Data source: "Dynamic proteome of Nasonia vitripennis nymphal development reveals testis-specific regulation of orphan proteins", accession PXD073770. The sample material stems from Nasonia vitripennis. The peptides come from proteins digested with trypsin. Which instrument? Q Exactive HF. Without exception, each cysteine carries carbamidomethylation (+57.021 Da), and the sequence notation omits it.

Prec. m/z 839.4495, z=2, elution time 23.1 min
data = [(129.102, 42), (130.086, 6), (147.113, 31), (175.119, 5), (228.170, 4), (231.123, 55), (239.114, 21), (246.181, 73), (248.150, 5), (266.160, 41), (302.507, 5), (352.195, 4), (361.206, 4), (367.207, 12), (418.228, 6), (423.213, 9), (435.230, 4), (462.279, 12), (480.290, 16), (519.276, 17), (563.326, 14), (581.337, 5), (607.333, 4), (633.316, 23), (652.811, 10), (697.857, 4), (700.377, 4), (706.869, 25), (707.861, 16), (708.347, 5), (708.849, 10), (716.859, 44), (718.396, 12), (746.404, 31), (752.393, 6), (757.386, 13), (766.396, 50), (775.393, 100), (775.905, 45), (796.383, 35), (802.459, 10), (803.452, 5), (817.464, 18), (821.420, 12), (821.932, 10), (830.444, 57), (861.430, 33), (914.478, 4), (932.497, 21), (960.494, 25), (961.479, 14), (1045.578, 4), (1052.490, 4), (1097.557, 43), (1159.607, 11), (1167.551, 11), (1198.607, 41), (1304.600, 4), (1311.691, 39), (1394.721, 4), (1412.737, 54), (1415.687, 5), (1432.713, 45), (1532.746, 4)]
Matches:
#1 KHTLTHVDINTGDVK, very strong, 99%
Error: -0.1 ppm
Matched intensity: 80%
Bonds covered: 14 of 14
Organism: Nasonia vitripennis
Order not fixed by the main ion series: none
Labelled peaks: 129.102 -> y1-H2O | 130.086 -> y1-NH3 | 147.113 -> y1 | 228.170 -> y2-H2O | 239.114 -> int HT | 246.181 -> y2 | 248.150 -> b2-H2O | 266.160 -> b2 | 352.195 -> int HTL | 361.206 -> y3 | 367.207 -> b3 | 418.228 -> y4 | 462.279 -> b4-H2O | 480.290 -> b4 | 519.276 -> y5 | 563.326 -> b5-H2O | 581.337 -> b5 | 633.316 -> y6 | 697.857 -> y13-H2O++ | 700.377 -> b6-H2O | 706.869 -> y13++ | 707.861 -> b13-H2O++ | 708.347 -> b13-NH3++ | 716.859 -> b13++ | 718.396 -> b6 | 746.404 -> y7 | 757.386 -> b14-H2O++ | 766.396 -> b14++ | 775.393 -> y14++ | 817.464 -> b7 | 830.444 -> p-H2O++ | 861.430 -> y8 | 914.478 -> b8-H2O | 932.497 -> b8 | 960.494 -> y9 | 1045.578 -> b9 | 1097.557 -> y10 | 1159.607 -> b10 | 1198.607 -> y11 | 1311.691 -> y12 | 1394.721 -> y13-H2O | 1412.737 -> y13 | 1415.687 -> b13-NH3 | 1432.713 -> b13 | 1532.746 -> y14-NH3